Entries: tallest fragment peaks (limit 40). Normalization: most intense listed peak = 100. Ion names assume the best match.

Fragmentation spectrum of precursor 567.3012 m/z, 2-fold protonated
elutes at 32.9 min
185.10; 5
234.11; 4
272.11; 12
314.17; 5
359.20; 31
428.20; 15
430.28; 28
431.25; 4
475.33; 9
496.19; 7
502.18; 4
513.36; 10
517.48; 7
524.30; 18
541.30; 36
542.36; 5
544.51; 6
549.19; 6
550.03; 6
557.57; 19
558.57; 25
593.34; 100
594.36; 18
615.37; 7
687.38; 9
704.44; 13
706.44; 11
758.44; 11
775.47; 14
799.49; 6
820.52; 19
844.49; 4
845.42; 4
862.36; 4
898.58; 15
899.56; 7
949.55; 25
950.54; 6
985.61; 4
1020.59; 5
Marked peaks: 272.11 y2 +PR | 359.20 y3 +S | 430.28 y4 +A | 593.34 y5 +Y | 706.44 y6 +I | 820.52 y7 +N | 949.55 y8 +E | 475.33 y8²⁺ | 1020.59 y9 +A | 185.10 b2 +IA | 314.17 b3 +E | 428.20 b4 +N | 541.30 b5 +I | 704.44 b6 +Y | 775.47 b7 +A | 862.36 b8 +S | 524.30 b5-NH3 | 687.38 b6-NH3 | 758.44 b7-NH3 | 844.49 b8-H2O | 845.42 b8-NH3 | 513.36 a5 | 558.57 p-H2O²⁺ | 431.25 y4 13C | 542.36 b5 13C | 594.36 y5 13C | 950.54 y8 13C
Match: IAENIYASPR (99%)
Modified residues: none | Chemical formula: C50H80N14O16 | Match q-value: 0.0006 | Protein match: Uridine kinase (SAMN02745229_01534, A0A1M5YJ35) | Taxon: Butyrivibrio fibrisolvens | Order not shown by the fragments: P9-R10

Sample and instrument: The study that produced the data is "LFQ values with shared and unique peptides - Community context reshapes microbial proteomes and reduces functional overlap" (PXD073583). The sample was digested using trypsin. MS2 fragmentation method: CID. The fragment scans are low resolution (about ±0.5 m/z).